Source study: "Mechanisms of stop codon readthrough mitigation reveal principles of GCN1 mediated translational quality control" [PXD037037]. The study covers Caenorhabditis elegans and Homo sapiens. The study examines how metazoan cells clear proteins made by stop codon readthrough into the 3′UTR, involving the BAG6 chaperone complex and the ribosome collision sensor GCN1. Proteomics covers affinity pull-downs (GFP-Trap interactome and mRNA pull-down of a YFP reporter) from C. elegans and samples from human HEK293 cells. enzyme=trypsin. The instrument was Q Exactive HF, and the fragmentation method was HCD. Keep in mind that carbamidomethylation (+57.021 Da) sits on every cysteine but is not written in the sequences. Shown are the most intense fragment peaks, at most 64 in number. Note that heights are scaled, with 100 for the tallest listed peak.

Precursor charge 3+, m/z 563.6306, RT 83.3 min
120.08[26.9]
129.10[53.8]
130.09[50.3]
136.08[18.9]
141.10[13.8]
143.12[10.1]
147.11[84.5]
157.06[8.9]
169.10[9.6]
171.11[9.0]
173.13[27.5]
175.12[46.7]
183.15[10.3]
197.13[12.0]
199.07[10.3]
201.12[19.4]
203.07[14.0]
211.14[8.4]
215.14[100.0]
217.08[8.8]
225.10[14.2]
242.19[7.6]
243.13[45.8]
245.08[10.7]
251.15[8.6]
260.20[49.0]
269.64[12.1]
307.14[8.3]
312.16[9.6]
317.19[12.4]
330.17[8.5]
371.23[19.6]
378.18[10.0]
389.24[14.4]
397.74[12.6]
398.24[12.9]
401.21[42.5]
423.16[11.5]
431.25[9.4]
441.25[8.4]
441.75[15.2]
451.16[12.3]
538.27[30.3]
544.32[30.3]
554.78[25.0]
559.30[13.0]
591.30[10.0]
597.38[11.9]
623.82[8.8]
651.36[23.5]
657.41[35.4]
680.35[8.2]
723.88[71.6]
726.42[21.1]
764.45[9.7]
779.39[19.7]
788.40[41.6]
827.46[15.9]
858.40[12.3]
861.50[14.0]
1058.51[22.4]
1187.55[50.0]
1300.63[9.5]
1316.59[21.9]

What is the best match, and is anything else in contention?
IESLEQRELSDELK (prob. 0.99)

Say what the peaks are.
215.14 is a2 | 147.11 is y1 | 723.88 is y12++ | 129.10 is y1-H2O | 130.09 is y1-NH3 | 260.20 is y2 | 243.13 is b2 | 788.40 is y13++ | 173.13 is int. SL-CO | 779.39 is y13-H2O++ | 371.23 is y3-H2O | 201.12 is int. SL | 389.24 is y3 | 203.07 is int. SD | 559.30 is y9++ | 245.08 is int. DE | 199.07 is int. ES-H2O | 591.30 is y5 | 312.16 is b3-H2O | 1300.63 is b11 | 623.82 is y10++ | 217.08 is int. ES | 330.17 is b3 | 680.35 is y11++ | 242.19 is y2-H2O

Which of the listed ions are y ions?
y1, y2, y3, y5, y9, y10, y11, y12 and y13.